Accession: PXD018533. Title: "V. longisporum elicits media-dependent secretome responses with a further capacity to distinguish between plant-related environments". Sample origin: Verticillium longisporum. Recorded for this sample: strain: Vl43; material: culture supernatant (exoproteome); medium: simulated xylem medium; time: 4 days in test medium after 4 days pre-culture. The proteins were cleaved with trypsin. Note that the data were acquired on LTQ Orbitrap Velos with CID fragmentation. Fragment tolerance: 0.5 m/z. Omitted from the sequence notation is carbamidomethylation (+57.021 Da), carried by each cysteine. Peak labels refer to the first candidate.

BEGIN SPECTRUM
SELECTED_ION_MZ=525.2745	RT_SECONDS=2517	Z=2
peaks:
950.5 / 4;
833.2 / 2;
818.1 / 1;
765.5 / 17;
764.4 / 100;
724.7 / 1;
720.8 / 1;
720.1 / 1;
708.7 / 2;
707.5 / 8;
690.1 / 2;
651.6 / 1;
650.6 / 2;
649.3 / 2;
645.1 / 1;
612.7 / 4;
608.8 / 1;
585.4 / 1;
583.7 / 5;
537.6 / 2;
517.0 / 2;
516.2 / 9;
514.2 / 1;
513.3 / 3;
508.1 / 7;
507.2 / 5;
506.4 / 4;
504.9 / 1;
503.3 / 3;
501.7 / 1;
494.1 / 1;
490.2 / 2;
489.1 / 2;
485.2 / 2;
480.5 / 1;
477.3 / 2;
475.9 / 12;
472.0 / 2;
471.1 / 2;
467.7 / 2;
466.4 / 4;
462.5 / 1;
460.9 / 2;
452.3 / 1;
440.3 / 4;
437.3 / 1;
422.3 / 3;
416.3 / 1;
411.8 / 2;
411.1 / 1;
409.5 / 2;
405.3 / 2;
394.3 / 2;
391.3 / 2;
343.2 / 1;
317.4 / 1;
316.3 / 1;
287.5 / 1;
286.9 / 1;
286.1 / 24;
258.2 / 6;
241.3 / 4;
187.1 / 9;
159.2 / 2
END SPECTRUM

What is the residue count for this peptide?
It contains 9 residues.

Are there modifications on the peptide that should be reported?
No, nothing to report.

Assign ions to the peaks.
y3 at 422.3, y6 at 707.5, y7 at 764.4, y8 at 950.5, y8^2+ at 475.9, b2 at 286.1, b5 at 513.3, y3-NH3 at 405.3, a2 at 258.2, prec-H2O^2+ at 516.2, b5 isotope at 514.2, y7 isotope at 765.5

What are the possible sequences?
#1 VWGGLDQFK, probability 99%

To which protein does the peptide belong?
Superoxide dismutase (HYQ45_008554, A0A8I2ZLG4), residues 101 to 109 (not unique: other genes encoding it, 1).

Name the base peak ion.
m/z 764.4 is identified as y7, representing the last 7 residues (GGLDQFK), charge 1+.

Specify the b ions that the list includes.
b2 and b5.

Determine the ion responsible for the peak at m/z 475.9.
The peak at m/z 475.9 belongs to y8^2+, i.e. the last 8 residues (WGGLDQFK), charge 2+.